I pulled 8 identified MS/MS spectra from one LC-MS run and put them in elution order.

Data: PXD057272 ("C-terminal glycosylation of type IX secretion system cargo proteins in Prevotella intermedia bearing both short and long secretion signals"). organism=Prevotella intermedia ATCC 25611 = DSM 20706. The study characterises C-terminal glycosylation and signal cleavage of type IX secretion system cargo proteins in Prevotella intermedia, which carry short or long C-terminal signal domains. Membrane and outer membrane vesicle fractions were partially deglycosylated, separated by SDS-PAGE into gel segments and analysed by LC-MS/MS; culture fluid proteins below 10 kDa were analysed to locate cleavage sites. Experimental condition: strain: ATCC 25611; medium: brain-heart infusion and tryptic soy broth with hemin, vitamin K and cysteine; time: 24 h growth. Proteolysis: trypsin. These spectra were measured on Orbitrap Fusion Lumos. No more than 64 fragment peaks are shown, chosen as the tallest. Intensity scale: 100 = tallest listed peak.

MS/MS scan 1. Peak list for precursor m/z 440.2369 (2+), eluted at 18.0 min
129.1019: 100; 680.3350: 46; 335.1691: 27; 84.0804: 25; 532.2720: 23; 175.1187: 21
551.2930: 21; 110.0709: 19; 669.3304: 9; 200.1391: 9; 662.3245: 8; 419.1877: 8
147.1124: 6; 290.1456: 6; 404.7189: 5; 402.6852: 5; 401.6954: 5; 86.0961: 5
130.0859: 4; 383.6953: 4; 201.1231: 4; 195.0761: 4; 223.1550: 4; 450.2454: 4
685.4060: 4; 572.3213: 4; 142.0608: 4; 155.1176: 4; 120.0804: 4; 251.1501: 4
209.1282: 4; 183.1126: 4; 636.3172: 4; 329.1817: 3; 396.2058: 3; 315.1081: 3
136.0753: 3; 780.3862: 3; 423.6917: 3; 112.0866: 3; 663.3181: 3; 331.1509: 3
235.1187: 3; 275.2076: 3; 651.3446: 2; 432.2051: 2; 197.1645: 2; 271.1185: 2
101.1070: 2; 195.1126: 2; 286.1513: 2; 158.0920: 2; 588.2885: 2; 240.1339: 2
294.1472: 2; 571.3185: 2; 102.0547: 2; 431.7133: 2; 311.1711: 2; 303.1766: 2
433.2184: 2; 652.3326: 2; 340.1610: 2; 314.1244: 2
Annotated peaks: 175.1187 y1; 303.1766 y2; 450.2454 y3; 551.2930 y4; 680.3350 y5; 404.7189 y6(2+); 200.1391 b2; 329.1817 b3; 158.0920 y1-17; 286.1513 y2-17; 433.2184 y3-17; 662.3245 y5-18; 396.2058 y6-17(2+); 183.1126 b2-17; 311.1711 b3-18; 84.0804 Imm-K-17; 101.1070 Imm-K; 102.0547 Imm-E; 112.0866 Imm-R-17; 120.0804 Imm-F
Candidate peptides:
- AKETFQR (prob. 99%)
Precursor mass error: -2.0 ppm
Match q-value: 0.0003
Protein's organism: Prevotella intermedia
Precursor neutral mass: 878.459 Da
Order taken from the database: none

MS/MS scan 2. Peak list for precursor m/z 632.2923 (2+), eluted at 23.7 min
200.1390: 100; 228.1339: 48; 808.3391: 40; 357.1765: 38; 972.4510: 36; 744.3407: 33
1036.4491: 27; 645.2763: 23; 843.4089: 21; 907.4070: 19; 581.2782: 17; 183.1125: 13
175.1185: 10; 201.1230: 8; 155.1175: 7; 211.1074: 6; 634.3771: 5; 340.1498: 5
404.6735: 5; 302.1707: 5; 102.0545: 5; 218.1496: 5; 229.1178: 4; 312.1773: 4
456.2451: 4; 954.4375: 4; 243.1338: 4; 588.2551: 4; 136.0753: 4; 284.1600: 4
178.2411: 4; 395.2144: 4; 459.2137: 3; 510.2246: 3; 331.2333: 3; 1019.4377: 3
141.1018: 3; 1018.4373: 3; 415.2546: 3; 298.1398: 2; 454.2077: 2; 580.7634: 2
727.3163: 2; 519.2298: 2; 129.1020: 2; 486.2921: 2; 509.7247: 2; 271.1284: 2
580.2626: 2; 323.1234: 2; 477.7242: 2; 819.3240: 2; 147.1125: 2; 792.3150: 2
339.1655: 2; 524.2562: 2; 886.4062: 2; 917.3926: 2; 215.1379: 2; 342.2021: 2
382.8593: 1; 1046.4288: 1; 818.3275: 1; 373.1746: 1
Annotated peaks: 175.1185 y1; 312.1773 y2; 459.2137 y3; 588.2551 y4; 645.2763 y5; 808.3391 y6; 404.6735 y6(2+); 907.4070 y7; 454.2077 y7(2+); 1036.4491 y8; 228.1339 b2; 357.1765 b3; 456.2451 b4; 395.2144 y3-64; 524.2562 y4-64; 581.2782 y5-64; 744.3407 y6-64; 843.4089 y7-64; 972.4510 y8-64; 1018.4373 y8-18; 509.7247 y8-18(2+); 211.1074 b2-17; 339.1655 b3-18; 340.1498 b3-17; 200.1390 a2; 201.1230 EV-28 internal; 215.1379 IE-28 internal; 229.1178 EV internal; 243.1338 IE internal; 342.2021 IEV internal; 102.0545 Imm-E; 136.0753 Imm-Y; 1019.4377 y8-18 M+1
Candidate peptides:
- NIEVYGEM(ox)HR (prob. 99%)
Precursor mass error: -1.0 ppm
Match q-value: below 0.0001
Precursor neutral mass: 1262.570 Da
Order taken from the database: N1-I2

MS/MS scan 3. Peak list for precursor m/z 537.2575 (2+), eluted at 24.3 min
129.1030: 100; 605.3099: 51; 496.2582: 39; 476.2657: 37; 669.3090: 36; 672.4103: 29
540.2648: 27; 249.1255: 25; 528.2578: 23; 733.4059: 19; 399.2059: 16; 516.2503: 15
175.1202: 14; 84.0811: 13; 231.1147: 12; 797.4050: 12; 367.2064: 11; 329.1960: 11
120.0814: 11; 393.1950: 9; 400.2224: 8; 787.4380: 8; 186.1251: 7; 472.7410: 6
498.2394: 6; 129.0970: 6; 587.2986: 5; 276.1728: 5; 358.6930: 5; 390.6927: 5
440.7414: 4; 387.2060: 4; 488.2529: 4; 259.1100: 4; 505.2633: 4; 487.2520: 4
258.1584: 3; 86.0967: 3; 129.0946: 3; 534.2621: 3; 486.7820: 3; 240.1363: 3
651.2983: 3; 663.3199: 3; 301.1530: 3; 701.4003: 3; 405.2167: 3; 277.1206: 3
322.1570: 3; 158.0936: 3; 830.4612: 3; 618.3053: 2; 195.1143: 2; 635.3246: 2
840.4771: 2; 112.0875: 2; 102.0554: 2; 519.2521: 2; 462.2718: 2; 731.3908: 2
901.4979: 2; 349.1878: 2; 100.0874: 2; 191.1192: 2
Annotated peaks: 175.1202 y1; 322.1570 y2; 393.1950 y3; 540.2648 y4; 669.3090 y5; 797.4050 y6; 399.2059 y6(2+); 472.7410 y7(2+); 277.1206 b2; 405.2167 b3; 534.2621 b4; 158.0936 y1-17; 258.1584 y2-64; 329.1960 y3-64; 476.2657 y4-64; 605.3099 y5-64; 651.2983 y5-18; 733.4059 y6-64; 367.2064 y6-64(2+); 390.6927 y6-17(2+); 440.7414 y7-64(2+); 259.1100 b2-18; 387.2060 b3-18; 516.2503 b4-18; 663.3199 b5-18; 102.0554 a1; 249.1255 a2; 505.2633 parent-64(2+); 528.2578 parent-18(2+); 84.0811 Imm-K-17; 112.0875 Imm-R-17; 120.0814 Imm-F
Candidate peptides:
- EFKEFAM(ox)R (prob. 99%)
Precursor mass error: -0.7 ppm
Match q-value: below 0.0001
Protein's organism: Prevotella intermedia
Precursor neutral mass: 1072.500 Da
Order taken from the database: none
Likely interfering peptide: VGKDPLLSSR/2 at m/z 536.31, with 349.1878 y3; 400.2224 b4; 462.2718 y4; 672.4103 y6; 787.4380 y7

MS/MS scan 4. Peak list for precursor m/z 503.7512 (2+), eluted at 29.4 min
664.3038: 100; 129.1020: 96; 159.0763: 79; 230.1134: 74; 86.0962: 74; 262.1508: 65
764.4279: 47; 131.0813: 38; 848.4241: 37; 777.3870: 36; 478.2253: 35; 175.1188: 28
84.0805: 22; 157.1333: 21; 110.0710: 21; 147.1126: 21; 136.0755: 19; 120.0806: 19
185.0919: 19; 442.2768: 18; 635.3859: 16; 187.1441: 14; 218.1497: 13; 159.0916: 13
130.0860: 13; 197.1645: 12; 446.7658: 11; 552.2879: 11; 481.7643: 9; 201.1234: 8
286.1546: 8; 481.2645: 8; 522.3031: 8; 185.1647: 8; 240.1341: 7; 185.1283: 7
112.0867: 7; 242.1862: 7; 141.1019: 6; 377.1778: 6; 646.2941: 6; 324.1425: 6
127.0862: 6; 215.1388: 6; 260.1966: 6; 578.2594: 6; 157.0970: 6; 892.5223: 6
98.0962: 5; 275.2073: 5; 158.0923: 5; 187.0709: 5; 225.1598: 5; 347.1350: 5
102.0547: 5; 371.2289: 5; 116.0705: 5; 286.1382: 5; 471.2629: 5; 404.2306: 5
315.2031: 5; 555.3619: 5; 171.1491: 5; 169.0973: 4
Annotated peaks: 175.1188 y1; 262.1508 y2; 377.1778 y3; 478.2253 y4; 664.3038 y5; 777.3870 y6; 848.4241 y7; 159.0763 b2; 230.1134 b3; 158.0923 y1-17; 646.2941 y5-18; 324.1425 y5-17(2+); 131.0813 a2; 157.1333 AL-28 internal; 185.1283 AL internal; 86.0962 Imm-L/I; 112.0867 Imm-R-17; 159.0916 Imm-W
Candidate peptides:
- SAALWTDSR (prob. 99%)
Precursor mass error: -0.1 ppm
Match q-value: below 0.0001
Precursor neutral mass: 1005.488 Da
Order taken from the database: S1-A2
Likely interfering peptide: IKELFISR/2 at m/z 503.31, with 242.1862 b2; 371.2289 b3; 522.3031 y4; 635.3859 y5; 764.4279 y6; 892.5223 y7

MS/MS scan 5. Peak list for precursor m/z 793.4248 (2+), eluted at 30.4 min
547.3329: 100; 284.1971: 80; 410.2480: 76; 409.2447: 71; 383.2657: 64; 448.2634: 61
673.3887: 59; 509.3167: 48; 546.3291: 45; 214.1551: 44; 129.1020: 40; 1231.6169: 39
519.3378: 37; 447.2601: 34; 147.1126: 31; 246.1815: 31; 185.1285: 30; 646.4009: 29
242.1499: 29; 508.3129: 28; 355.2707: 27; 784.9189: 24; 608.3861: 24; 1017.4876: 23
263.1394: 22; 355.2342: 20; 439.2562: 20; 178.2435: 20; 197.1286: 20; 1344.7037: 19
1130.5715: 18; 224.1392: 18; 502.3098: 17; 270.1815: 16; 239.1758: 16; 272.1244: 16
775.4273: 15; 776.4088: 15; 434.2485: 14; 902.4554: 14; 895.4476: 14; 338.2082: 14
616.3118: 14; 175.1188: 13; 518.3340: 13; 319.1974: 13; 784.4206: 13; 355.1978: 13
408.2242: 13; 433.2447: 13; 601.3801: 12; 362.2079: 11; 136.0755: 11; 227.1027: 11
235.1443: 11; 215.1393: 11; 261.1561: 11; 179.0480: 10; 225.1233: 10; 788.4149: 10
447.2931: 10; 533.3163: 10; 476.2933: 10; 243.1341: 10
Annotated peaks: 147.1126 y1; 319.1974 y3; 447.2931 y4; 673.3887 y6; 788.4149 y7; 902.4554 y8; 1017.4876 y9; 1130.5715 y10; 1231.6169 y11; 616.3118 y11(2+); 1344.7037 y12; 242.1499 b2; 355.2342 b3; 129.1020 y1-18; 224.1392 b2-18; 225.1233 b2-17; 338.2082 b3-17; 439.2562 b4-17; 895.4476 b8-18; 214.1551 a2; 784.4206 parent-18(2+); 784.9189 parent-17(2+); 355.1978 PEK internal
Candidate peptides:
- QLLTLDNDPEKATK (prob. 99%)
Precursor mass error: -0.5 ppm
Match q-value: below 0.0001
Protein's organism: Prevotella intermedia
Precursor neutral mass: 1584.835 Da
Order taken from the database: Q1-L2, P9-E10, A12-T13

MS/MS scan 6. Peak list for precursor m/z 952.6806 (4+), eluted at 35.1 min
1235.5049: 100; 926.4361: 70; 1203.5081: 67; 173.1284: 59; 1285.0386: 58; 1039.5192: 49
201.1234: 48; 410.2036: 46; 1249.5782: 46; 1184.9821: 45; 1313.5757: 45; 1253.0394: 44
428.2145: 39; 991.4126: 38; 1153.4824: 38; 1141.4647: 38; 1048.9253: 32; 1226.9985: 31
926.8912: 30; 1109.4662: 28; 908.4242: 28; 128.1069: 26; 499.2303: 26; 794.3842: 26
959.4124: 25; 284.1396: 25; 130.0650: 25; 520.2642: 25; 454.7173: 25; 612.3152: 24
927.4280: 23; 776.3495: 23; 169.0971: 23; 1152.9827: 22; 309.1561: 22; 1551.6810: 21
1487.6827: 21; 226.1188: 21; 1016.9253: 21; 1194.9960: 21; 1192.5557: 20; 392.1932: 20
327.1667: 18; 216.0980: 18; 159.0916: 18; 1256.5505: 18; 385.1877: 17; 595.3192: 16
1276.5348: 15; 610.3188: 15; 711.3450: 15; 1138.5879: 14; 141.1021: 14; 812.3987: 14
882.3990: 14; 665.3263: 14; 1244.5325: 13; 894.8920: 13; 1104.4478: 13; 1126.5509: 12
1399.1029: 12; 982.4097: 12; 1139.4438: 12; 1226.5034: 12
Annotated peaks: 595.3192 y4; 1256.5505 y10; 1313.5757 y11; 1551.6810 y13; 776.3495 y13(2+); 926.8912 y16(2+); 991.4126 y17(2+); 1048.9253 y18(2+); 1141.4647 y20(2+); 1184.9821 y21(2+); 1235.5049 y22(2+); 1285.0386 y23(2+); 201.1234 b2; 1126.5509 b11; 1192.5557 y10-64; 1249.5782 y11-64; 1487.6827 y13-64; 894.8920 y16-64(2+); 959.4124 y17-64(2+); 982.4097 y17-18(2+); 1016.9253 y18-64(2+); 1104.4478 y19-17(2+); 1109.4662 y20-64(2+); 1152.9827 y21-64(2+); 1203.5081 y22-64(2+); 1226.5034 y22-18(2+); 1226.9985 y22-17(2+); 1253.0394 y23-64(2+); 1276.5348 y23-17(2+); 610.3188 b7-18; 173.1284 a2; 141.1021 PA-28 internal; 169.0971 PA internal; 216.0980 TN internal; 226.1188 PAG internal; 284.1396 PW internal; 327.1667 TPAG internal; 385.1877 TPW internal; 428.2145 PAGTT internal; 499.2303 PWTN internal; 612.3152 PWTNI internal; 159.0916 Imm-W; 1153.4824 y21-64(2+) M+1
Candidate peptides:
- VTPAGTTPWTNIVTSGQDEGEDTHGPSM(ox)NSERYEK (prob. 90%)
Precursor mass error: -0.9 ppm
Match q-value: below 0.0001
Precursor neutral mass: 3806.693 Da
Order taken from the database: V1-T2, P3-N11, G16-Q17, G20-D22, T23-H24, P26-E31, R32-K35

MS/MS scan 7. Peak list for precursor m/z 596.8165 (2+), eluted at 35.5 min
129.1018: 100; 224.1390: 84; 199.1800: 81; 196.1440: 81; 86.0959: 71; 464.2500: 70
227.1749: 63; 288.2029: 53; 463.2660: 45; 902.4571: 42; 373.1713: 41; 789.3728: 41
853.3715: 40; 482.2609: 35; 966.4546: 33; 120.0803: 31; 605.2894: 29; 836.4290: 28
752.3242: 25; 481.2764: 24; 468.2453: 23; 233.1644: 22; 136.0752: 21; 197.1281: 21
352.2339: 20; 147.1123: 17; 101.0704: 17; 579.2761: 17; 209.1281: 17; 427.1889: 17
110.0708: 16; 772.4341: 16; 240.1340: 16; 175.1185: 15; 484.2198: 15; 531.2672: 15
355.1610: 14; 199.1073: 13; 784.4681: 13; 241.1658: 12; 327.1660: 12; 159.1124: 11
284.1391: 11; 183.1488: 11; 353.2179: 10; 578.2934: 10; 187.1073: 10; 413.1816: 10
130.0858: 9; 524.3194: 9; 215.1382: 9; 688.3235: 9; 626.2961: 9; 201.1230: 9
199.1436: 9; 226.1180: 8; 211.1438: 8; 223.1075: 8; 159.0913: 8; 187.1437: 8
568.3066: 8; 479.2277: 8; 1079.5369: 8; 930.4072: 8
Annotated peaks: 175.1185 y1; 288.2029 y2; 605.2894 y5; 752.3242 y6; 853.3715 y7; 427.1889 y7(2+); 966.4546 y8; 1079.5369 y9; 227.1749 b2; 688.3235 y6-64; 789.3728 y7-64; 902.4571 y8-64; 531.2672 y9-18(2+); 199.1800 a2; 86.0959 Imm-L/I
Candidate peptides:
- LLLTM(ox)SDDIR (prob. 99%)
Precursor mass error: +1.3 ppm
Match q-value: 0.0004
Precursor neutral mass: 1191.618 Da
Order taken from the database: S6-D8

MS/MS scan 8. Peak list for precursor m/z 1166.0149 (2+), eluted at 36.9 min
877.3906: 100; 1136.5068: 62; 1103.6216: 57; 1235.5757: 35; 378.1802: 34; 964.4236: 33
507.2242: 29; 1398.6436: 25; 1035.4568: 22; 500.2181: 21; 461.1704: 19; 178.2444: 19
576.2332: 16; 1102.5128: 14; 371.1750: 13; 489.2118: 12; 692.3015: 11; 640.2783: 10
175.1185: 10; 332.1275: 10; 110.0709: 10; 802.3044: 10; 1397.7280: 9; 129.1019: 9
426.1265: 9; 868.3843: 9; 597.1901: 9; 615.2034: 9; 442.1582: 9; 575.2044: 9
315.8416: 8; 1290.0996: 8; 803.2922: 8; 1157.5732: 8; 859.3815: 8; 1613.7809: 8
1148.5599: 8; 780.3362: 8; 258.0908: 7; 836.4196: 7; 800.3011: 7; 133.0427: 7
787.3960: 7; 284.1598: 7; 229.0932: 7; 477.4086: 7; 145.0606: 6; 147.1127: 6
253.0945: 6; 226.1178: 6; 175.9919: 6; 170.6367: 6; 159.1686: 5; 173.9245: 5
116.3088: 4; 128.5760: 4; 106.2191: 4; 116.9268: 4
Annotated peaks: 147.1127 y1; 378.1802 y3; 507.2242 y4; 780.3362 y6; 877.3906 y7; 964.4236 y8; 1035.4568 y9; 1136.5068 y10; 1235.5757 y11; 1398.6436 y12; 145.0606 b2; 575.2044 b6; 129.1019 y1-18; 489.2118 y4-18; 859.3815 y7-18; 615.2034 b7-17; 229.0932 NN internal; 258.0908 PC(cam) internal; 371.1750 PC(cam)I internal; 500.2181 PC(cam)IE internal; 133.0427 Imm-C(cam)
Candidate peptides:
- SGNNSDGSTLYVTASPC(cam)IEC(cam)AK (prob. 99%)
Precursor mass error: -0.1 ppm
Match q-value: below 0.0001
Precursor neutral mass: 2330.015 Da
Order taken from the database: S1-G2, N3-D6, G7-L10, C17-I18, C20-A21